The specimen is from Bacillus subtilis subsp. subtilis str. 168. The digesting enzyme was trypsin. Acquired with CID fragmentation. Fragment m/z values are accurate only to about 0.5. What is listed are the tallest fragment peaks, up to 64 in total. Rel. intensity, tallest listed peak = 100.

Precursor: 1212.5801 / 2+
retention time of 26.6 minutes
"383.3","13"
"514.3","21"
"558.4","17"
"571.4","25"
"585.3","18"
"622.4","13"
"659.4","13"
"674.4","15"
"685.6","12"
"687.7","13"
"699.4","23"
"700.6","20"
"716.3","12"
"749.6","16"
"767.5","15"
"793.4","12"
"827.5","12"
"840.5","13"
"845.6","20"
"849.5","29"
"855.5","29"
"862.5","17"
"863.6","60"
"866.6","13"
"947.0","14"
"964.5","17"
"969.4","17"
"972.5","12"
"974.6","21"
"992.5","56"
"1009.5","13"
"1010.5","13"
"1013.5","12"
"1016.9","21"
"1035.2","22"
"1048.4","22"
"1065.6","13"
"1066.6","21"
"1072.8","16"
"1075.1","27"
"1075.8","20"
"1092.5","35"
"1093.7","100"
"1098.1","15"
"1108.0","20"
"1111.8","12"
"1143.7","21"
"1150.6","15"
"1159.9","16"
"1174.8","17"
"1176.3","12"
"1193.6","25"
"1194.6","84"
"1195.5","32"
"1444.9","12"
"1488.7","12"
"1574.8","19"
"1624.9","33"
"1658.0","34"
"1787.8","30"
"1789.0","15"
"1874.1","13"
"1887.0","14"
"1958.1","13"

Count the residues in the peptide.
20 residues long.

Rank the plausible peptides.
- LPKQAVYHENTYNVNTDDFR	99%

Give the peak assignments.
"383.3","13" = ?
"514.3","21" = ?
"558.4","17" = ?
"571.4","25" = ?
"585.3","18" = ?
"622.4","13" = ?
"659.4","13" = ?
"674.4","15" = ?
"685.6","12" = ?
"687.7","13" = ?
"699.4","23" = ?
"700.6","20" = ?
"716.3","12" = ?
"749.6","16" = ?
"767.5","15" = y6
"793.4","12" = ?
"827.5","12" = ?
"840.5","13" = ?
"845.6","20" = ?
"849.5","29" = y7-NH3
"855.5","29" = ?
"862.5","17" = ?
"863.6","60" = ?
"866.6","13" = y7
"947.0","14" = ?
"964.5","17" = ?
"969.4","17" = ?
"972.5","12" = ?
"974.6","21" = ?
"992.5","56" = ?
"1009.5","13" = ?
"1010.5","13" = ?
"1013.5","12" = ?
"1016.9","21" = ?
"1035.2","22" = ?
"1048.4","22" = ?
"1065.6","13" = ?
"1066.6","21" = b9
"1072.8","16" = ?
"1075.1","27" = ?
"1075.8","20" = ?
"1092.5","35" = ?
"1093.7","100" = ?
"1098.1","15" = ?
"1108.0","20" = ?
"1111.8","12" = ?
"1143.7","21" = y9
"1150.6","15" = ?
"1159.9","16" = ?
"1174.8","17" = ?
"1176.3","12" = ?
"1193.6","25" = ?
"1194.6","84" = ?
"1195.5","32" = ?
"1444.9","12" = b12
"1488.7","12" = ?
"1574.8","19" = ?
"1624.9","33" = y13
"1658.0","34" = b14
"1787.8","30" = y14
"1789.0","15" = y14 13C
"1874.1","13" = ?
"1887.0","14" = y15
"1958.1","13" = y16

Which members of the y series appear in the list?
y6, y7, y9, y13, y14, y15 and y16.